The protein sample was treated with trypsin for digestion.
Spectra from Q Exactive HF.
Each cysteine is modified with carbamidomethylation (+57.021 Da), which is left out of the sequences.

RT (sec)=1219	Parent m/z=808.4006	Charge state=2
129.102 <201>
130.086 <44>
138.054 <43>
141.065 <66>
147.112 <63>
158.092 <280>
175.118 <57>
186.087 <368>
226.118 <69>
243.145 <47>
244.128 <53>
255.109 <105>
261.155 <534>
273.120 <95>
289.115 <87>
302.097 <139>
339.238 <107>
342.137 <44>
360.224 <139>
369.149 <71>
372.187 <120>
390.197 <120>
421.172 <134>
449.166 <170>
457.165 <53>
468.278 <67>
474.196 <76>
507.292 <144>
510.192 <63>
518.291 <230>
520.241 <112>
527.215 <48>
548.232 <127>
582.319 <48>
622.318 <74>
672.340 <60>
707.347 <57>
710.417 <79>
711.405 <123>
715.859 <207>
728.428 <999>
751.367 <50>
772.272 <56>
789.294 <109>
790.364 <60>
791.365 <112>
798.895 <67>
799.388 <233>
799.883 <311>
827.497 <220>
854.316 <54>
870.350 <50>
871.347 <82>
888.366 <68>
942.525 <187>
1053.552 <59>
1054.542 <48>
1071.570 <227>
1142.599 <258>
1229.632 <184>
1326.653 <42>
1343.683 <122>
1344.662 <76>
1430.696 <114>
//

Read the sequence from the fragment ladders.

The uncharged mass of the precursor at m/z 808.4006 (2+) is 1614.787 Da.

Reading the y ions from the C-terminus, with water plus a proton (19.018) as the start:
y1 147.112: +128.094 = K
y2 261.155: +114.043 = N
y3 390.197: +129.042 = E
y4 518.291: +128.094 = K
y6 728.428: +210.137 = a mass that would fit L/I + P
y7 827.497: +99.069 = V
y8 942.525: +115.028 = D
y9 1071.570: +129.045 = E
y10 1142.599: +71.029 = A
y11 1229.632: +87.033 = S
y12 1343.683: +114.051 = N
y13 1430.696: +87.013 = S
Step from the last y ion to MH+: 185.10 = a mass that would fit A + N, or G + K, or G + Q

For the b series, read from the N-terminus and start from a proton (1.007):
b2 186.087: +185.080 = a mass that would fit A + N, or G + Q
b3 273.120: +87.033 = S
b5 474.196: +201.076 = a mass that would fit N + S
b? 789.294: +315.098 = a gap that this step does not resolve
b? 888.366: +99.072 = V

Sequence with mass gaps: (185.080 Da)SNSAEDV(210.137 Da)KENK.

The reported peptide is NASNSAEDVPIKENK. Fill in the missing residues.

The gap of 185.080 is NA, calculated 185.080.
The gap of 210.137 is PI, calculated 210.137.
The peptide's calculated mass is 1614.785 Da.

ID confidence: confident
Peak identities: 129.102 y1-H2O, 130.086 y1-NH3, 147.112 y1, 158.092 a2, 186.087 b2, 243.145 y2-H2O, 244.128 y2-NH3, 255.109 b3-H2O, 261.155 y2, 273.120 b3, 289.115 internal-SNS, 339.238 internal-PIK, 369.149 b4-H2O, 372.187 y3-H2O, 390.197 y3, 457.165 b5-NH3, 468.278 internal-PIKE, 474.196 b5, 518.291 y4, 527.215 b6-H2O, 582.319 internal-PIKEN, 672.340 y12++, 707.347 y13-NH3++, 710.417 y6-H2O, 711.405 y6-NH3, 715.859 y13++, 728.428 y6, 751.367 y14++, 772.272 b8-NH3, 789.294 b8, 799.388 precursor-H2O++, 799.883 precursor-NH3++, 827.497 y7, 870.350 b9-H2O, 871.347 b9-NH3, 888.366 b9, 942.525 y8, 1053.552 y9-H2O, 1054.542 y9-NH3, 1071.570 y9, 1142.599 y10, 1229.632 y11, 1326.653 y12-NH3, 1343.683 y12, 1430.696 y13